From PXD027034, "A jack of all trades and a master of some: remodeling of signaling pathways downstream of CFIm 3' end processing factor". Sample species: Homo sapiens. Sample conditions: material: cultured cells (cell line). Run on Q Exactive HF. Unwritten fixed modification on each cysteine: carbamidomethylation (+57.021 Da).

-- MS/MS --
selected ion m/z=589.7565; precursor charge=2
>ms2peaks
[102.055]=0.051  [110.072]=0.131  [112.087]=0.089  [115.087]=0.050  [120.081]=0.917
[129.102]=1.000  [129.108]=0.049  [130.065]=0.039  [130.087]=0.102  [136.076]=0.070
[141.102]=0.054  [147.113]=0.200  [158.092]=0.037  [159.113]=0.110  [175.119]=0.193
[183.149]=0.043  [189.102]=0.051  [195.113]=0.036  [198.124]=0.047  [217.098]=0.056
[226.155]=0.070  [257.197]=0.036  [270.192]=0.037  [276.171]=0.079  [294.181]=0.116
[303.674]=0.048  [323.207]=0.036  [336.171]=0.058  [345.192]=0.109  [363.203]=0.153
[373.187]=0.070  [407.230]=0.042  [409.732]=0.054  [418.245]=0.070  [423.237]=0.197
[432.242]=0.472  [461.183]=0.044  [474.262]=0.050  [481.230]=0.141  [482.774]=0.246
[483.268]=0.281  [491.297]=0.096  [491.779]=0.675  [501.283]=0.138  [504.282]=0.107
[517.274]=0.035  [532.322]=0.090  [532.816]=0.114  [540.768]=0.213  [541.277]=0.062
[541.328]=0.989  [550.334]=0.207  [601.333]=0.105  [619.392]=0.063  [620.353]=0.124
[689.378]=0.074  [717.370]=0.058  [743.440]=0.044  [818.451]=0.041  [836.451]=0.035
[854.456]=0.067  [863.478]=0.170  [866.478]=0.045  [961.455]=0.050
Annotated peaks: y1 = 147.113 | y2 = 294.181 | y3 = 461.183 | y5 = 717.370 | y1-H2O = 129.102 | y1-NH3 = 130.087 | y2-H2O = 276.171 | y3-H3PO4 = 363.203 | y4-H3PO4 = 491.297 | y5-H3PO4 = 619.392 | b2-H3PO4 = 217.098 | b5-H3PO4 = 620.353 | prec-H3PO4²⁺ = 540.768 | immonium F = 120.081 | prec-H3PO4²⁺ isotope = 541.277
First choice: FS(ph)FKKS(ph)FK, probability 0.99
Theoretical neutral mass: 1177.4974 Da | Precursor mass error: +0.9 ppm | Protein match: Myristoylated alanine-rich C-kinase substrate (MARCKS, P29966) | Position in protein: 158-165 | Species: Homo sapiens | Precursor neutral mass: 1177.498 Da | Order taken from the database: F1-F3